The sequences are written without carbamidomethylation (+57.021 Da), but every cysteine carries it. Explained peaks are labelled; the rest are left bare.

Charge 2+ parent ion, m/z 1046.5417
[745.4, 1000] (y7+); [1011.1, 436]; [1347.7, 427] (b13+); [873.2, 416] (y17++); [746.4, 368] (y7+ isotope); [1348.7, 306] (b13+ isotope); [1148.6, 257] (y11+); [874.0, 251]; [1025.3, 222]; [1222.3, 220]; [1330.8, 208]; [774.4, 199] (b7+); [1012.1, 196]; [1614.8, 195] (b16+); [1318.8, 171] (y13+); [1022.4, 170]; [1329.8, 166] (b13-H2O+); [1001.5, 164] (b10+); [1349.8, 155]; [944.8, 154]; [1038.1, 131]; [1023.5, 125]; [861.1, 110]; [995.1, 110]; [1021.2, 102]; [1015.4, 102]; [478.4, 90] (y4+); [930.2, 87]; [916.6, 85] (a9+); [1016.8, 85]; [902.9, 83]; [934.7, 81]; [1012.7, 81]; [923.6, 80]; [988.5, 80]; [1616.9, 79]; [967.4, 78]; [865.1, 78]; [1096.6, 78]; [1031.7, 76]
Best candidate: SFIPMVVGLGCSVPGIMATR
Confidence in the match: 0.90
Alternatives: none close
Mods: only the fixed ones
Monoisotopic mass: 2091.0679 Da
Cleavages seen: 6 of 19
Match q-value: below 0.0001
Precursor neutral mass: 2091.069 Da
Order taken from the database: S1-I3, P4-V7, G8-L9, C11-V13, P14-I16, M17-R20

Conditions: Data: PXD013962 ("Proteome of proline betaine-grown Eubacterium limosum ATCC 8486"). Sample origin: Eubacterium limosum. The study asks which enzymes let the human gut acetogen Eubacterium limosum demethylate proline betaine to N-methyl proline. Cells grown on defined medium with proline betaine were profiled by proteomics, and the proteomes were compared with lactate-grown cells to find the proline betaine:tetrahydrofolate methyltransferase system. Sample conditions: strain: ATCC 8486; material: cells; medium: defined medium with 50 mM proline betaine; treatment: growth substrate proline betaine. Proteins were proteolysed with trypsin. For these measurements the instrument was Orbitrap Fusion. MS2 resolution: low (0.5 m/z tolerance).